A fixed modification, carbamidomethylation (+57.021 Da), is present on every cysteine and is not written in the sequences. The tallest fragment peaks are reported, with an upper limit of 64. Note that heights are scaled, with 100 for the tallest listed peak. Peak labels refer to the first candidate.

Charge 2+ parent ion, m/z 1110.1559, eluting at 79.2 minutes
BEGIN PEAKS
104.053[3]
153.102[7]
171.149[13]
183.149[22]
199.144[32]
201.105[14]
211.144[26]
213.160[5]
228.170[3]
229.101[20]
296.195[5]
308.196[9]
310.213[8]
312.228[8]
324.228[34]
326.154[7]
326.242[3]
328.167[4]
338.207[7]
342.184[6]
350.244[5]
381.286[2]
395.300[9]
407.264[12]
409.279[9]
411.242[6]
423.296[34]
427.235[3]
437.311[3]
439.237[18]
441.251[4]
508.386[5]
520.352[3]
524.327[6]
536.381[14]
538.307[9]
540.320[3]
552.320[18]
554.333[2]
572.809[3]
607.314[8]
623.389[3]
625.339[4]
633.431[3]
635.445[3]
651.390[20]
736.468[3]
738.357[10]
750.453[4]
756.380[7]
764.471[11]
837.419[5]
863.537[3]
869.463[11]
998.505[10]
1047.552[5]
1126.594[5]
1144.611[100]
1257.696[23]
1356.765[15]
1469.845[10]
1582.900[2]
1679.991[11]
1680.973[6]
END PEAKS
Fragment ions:
m/z 607.31: y5
m/z 738.36: y6
m/z 837.42: y7
m/z 1047.55: y9
m/z 1144.61: y10
m/z 572.81: y10(2+)
m/z 1257.70: y11
m/z 1356.77: y12
m/z 1469.85: y13
m/z 1679.99: y15
m/z 199.14: b2
m/z 312.23: b3
m/z 409.28: b4
m/z 540.32: b5
m/z 750.45: b7
m/z 863.54: b8
m/z 1126.59: y10-H2O
m/z 171.15: a2
m/z 381.29: a4
m/z 308.20: int LPP
m/z 310.21: int VLP
m/z 324.23: int PIL
m/z 326.15: int PMP
m/z 326.24: int ILV
m/z 342.18: int LPM
m/z 407.26: int VLPP
m/z 423.30: int PILV
m/z 439.24: int LPMP
m/z 441.25: int VLPM
m/z 536.38: int PILVL
m/z 538.31: int PPIVM
m/z 552.32: int PMPIL
m/z 625.34: int PPIVMS
m/z 633.43: int PILVLP
m/z 651.39: int PMPILV
m/z 104.05: M immonium
Sequences that fit:
1) VVLPMPILVLPPIVMSMLEK [99%]
PTMs: none
Chemical formula: C105H183N21O24S3
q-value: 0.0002
Protein match: Sideroflexin-5 (SFXN5, Q8TD22)
Location: 257-276
Observed mass: 2218.297 Da

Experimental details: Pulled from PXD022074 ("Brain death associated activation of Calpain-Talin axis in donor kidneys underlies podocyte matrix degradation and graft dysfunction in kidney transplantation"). Organism(s): Homo sapiens. Recorded for this sample: run type: fraction series; material: kidney cortex biopsy, pooled; fraction: gel slice 16. The protease used was trypsin. Measured on Q Exactive HF.